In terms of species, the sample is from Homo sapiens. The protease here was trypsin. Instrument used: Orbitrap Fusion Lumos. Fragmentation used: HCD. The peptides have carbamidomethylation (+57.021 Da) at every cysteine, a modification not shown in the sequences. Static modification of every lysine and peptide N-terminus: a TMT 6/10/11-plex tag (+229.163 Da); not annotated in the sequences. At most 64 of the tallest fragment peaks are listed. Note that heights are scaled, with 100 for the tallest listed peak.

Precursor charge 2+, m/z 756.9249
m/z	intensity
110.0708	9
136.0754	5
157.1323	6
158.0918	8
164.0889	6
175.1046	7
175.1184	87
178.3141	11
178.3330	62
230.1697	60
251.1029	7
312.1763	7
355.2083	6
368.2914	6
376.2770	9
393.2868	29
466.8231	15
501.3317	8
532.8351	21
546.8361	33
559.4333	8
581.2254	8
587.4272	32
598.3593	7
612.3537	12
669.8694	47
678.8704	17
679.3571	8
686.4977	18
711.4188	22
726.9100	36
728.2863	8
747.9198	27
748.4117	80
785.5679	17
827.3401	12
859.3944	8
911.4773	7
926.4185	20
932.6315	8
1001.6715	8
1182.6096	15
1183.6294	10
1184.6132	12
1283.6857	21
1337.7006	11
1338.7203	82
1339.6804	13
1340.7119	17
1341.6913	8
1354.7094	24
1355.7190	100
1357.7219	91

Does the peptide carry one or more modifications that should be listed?
Negative.

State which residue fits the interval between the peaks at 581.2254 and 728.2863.
gap=147.0609; residue=phenylalanine (F); residue mass=147.0684

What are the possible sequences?
1) KVVFCMDR [0.99]

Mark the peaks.
158.09 y1-17; 175.12 y1; 230.17 cleaved tag; 466.82 b4^2+; 546.84 b5^2+; 559.43 a1; 581.23 y4; 587.43 b1; 612.35 b6^2+; 669.87 b7^2+; 686.50 b2; 728.29 y5; 747.92 precursor-18^2+; 748.41 precursor-17^2+; 785.57 b3; 827.34 y6; 926.42 y7; 932.63 b4; 1338.72 b7

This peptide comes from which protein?
DnaJ homolog subfamily C member 7 (DNAJC7, Q99615), residues 160 to 167.